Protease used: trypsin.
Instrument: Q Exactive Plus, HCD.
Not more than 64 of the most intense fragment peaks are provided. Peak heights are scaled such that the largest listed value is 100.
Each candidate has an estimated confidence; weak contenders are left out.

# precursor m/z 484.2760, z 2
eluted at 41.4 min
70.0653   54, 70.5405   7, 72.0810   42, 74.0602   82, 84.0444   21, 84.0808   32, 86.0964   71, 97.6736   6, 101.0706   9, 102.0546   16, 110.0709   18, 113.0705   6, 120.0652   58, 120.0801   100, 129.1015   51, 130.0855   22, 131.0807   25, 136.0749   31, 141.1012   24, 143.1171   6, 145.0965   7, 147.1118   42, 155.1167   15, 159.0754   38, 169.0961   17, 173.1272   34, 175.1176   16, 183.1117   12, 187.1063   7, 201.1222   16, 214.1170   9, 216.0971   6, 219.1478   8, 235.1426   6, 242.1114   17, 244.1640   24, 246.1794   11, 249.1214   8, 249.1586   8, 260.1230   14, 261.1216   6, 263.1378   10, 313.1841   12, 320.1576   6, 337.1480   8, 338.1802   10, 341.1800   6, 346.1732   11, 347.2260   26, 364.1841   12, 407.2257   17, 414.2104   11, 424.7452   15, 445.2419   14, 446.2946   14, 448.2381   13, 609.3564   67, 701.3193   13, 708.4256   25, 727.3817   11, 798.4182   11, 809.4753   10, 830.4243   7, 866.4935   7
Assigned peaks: 147.11 = y1; 246.18 = y2; 347.23 = y3; 446.29 = y4; 609.36 = y5; 708.43 = y6; 809.48 = y7; 866.49 = y8; 159.08 = b2; 260.12 = b3; 129.10 = y1-H2O; 130.09 = y1-NH3; 424.75 = y8-H2O++; 242.11 = b3-H2O; 341.18 = b4-H2O; 74.06 = a1; 131.08 = a2; 346.17 = int. TVY-H2O; 364.18 = int. TVY; 72.08 = Imm-V; 84.08 = Imm-K-NH3; 136.07 = Imm-Y
Ranking: {"TGTVYVTVK": "99%"}
PTMs: none | Formula: C44H74N10O14 | Calculated mass: 966.5386 Da | Precursor mass error: -1.2 ppm | Explained intensity: 45% | Bond coverage: 8 of 8 | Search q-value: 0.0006 | Measured neutral mass: 966.537 Da